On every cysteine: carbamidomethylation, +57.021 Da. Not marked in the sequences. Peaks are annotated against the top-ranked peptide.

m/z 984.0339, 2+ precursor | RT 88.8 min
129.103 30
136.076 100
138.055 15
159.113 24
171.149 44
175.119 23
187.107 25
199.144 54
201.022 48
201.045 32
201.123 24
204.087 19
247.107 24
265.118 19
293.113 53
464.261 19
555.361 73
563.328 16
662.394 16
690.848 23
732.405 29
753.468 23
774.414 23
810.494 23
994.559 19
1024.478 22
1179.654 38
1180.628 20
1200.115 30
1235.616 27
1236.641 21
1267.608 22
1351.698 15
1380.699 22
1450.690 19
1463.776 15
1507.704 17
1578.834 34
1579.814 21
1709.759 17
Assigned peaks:
* 199.144 = b2
* 555.361 = b5
* 753.468 = b7
* 810.494 = b8
* 994.559 = b10
* 1179.654 = b12
* 1463.776 = b15
* 732.405 = b15^2
* 1578.834 = b16
* 171.149 = a2
Proposed peptide: VVISRPTGPSGQGNLDISVA (probable, 85%) / something unlisted (outside chance, 15%)
Modifications: none
Formula: C84H143N25O29
Calculated monoisotopic mass: 1966.0484 Da
Intensity explained: 31%
Bond coverage: 8 of 19
Measured neutral mass: 1966.053 Da
Peptide ends: one end was not made by the enzyme
Order not shown by the fragments: I3-R5, P6-T7, P9-S10, G11-Q12, G13-L15, I17-A20

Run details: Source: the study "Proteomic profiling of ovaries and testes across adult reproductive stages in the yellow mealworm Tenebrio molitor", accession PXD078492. Sample species: Tenebrio molitor. Sample details: material: ovary; time: 1 days post-eclosion. The enzyme used for digestion was trypsin. Instrument and fragmentation method: Q Exactive HF, HCD.